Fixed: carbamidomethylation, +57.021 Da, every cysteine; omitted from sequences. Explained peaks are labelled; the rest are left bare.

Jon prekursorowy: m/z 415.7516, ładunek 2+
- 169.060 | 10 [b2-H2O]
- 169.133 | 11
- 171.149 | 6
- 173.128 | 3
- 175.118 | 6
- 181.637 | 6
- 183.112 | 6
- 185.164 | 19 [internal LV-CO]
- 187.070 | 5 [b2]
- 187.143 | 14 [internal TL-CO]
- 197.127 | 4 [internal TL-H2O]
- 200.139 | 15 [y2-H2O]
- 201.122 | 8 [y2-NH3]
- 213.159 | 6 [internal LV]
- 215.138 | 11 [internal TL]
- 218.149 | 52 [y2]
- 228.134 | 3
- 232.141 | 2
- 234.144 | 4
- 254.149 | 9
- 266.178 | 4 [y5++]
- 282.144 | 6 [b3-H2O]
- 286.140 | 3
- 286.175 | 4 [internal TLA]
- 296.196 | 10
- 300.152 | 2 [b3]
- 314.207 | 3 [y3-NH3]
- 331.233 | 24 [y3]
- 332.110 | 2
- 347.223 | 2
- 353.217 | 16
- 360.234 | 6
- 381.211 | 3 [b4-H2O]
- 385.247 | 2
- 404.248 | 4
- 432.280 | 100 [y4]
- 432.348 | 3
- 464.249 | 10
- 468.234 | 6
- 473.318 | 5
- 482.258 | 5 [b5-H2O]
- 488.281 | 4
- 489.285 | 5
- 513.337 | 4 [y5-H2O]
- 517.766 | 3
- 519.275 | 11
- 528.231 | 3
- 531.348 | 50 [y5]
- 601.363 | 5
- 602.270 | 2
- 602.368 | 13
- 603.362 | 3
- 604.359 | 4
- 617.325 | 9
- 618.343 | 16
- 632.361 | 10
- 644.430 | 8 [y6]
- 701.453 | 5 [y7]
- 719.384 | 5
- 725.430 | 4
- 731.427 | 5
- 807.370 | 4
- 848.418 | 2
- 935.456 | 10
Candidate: EGLVTLAK - 0.99
Mods: none; Calculated mass: 829.4909 Da; Error: -2.7 ppm; Intensity explained: 60%; Bond coverage: 6 of 7; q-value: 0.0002; Observed mass: 829.489 Da; Stretches of unproven order: A7-K8

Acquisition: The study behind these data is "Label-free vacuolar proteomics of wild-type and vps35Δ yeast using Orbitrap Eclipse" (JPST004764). This sample is of Saccharomyces cerevisiae origin. Sample details: strain: BY4741; material: isolated vacuoles; genotype: vps35 deletion; time: stationary phase. The peptides result from digestion with trypsin. For these measurements the instrument was Orbitrap Eclipse and fragmentation was done by HCD.